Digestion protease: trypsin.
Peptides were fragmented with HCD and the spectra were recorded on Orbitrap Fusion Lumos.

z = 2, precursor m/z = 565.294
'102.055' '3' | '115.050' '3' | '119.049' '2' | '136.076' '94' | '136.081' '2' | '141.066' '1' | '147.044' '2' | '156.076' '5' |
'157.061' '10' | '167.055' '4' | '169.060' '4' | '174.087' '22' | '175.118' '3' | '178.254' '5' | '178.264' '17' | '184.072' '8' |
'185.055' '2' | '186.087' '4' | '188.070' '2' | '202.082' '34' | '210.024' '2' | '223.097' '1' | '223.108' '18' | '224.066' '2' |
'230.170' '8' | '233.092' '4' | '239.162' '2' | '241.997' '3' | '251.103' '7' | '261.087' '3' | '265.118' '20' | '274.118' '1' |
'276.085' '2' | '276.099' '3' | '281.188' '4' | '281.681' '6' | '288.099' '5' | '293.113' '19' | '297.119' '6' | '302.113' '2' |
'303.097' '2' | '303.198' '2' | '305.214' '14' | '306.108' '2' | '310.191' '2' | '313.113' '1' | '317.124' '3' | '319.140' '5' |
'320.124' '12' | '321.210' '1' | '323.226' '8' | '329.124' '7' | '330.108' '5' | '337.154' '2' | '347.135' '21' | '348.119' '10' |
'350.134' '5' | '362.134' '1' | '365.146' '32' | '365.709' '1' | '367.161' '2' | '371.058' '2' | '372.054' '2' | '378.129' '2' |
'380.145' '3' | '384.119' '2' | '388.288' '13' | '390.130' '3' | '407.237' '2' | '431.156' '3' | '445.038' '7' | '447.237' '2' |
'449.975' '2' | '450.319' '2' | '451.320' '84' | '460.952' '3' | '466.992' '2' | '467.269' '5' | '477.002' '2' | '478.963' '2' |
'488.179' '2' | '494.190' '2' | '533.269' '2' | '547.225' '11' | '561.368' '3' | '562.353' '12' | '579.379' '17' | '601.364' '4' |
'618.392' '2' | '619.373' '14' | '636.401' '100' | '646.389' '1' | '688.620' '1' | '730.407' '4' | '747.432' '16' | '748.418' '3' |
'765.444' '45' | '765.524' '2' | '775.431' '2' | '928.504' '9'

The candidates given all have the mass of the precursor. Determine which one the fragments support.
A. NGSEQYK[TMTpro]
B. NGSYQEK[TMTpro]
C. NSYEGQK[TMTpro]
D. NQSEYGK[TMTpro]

Option C.

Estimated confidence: 98%
Assigned peaks: y1 451.320, y2 579.379, y3 636.401, y4 765.444, y5 928.504, b2 202.082, b3 365.146, b4 494.190, y2-H2O 561.368, y2-NH3 562.353, y3-H2O 618.392, y3-NH3 619.373, y4-H2O 747.432, y4-NH3 748.418, b2-H2O 184.072, b2-NH3 185.055, b3-H2O 347.135, b3-NH3 348.119, a2 174.087, a3 337.154, int GQ 186.087, int SY-CO 223.108, int SY-H2O 233.092, int SY 251.103, int YE-CO 265.118, int YE 293.113, int YEG 350.134, int SYE-H2O 362.134, int SYE 380.145, imm(E) 102.055, imm(Y) 136.076, whole tag 305.214